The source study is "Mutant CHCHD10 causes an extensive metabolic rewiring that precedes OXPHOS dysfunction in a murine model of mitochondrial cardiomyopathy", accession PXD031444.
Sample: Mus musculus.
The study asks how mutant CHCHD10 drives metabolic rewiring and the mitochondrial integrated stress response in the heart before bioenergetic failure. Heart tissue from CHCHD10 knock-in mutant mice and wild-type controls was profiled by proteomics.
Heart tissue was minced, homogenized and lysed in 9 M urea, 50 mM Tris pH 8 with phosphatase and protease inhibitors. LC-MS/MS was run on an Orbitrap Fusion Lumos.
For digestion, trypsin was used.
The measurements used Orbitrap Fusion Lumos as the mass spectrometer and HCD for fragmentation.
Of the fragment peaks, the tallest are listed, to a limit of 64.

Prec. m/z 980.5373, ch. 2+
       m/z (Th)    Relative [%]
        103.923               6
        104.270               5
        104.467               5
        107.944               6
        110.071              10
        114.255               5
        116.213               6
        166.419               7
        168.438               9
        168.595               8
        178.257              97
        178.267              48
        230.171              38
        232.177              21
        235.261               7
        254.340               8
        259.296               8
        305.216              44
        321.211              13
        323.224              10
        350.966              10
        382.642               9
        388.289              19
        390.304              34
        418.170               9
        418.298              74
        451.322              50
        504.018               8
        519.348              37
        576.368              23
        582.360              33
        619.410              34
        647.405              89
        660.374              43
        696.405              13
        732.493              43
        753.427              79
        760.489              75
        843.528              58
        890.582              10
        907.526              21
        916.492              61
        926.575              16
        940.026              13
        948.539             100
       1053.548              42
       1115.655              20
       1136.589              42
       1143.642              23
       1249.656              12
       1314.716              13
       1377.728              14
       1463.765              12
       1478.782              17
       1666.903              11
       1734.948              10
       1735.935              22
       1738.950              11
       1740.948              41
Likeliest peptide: (+304.21)-LTGAIM(+15.99)HYGNMK(+304.21)
P(correct): 0.99
Mods: a TMTpro tag on the N-terminus, oxidation on M6 and a TMTpro tag on K12; Calculated mass: 1959.0567 Da; Intensity explained: 64%; Cleavages seen: 11 of 11; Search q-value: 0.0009; Species: Mus musculus; Residues whose order the peaks leave open: none
Peak assignments: 451.32 (y1 +K(+304.21)) | 582.36 (y2 +M) | 696.41 (y3 +N) | 753.43 (y4 +G) | 916.49 (y5 +Y) | 1053.55 (y6 +H) | 418.30 (b1 +(+304.21)-L) | 519.35 (b2 +T) | 576.37 (b3 +G) | 647.41 (b4 +A) | 760.49 (b5 +I) | 907.53 (b6 +M(+15.99)) | 1136.59 (y7-64) | 1377.73 (y10-64) | 1478.78 (y11-64) | 843.53 (b6-64) | 1143.64 (b8-64) | 1314.72 (b10-64) | 390.30 (a1) | 619.41 (a4) | 732.49 (a5) | 948.54 (p-64^2+) | 110.07 (immonium H) | 305.22 (whole tag)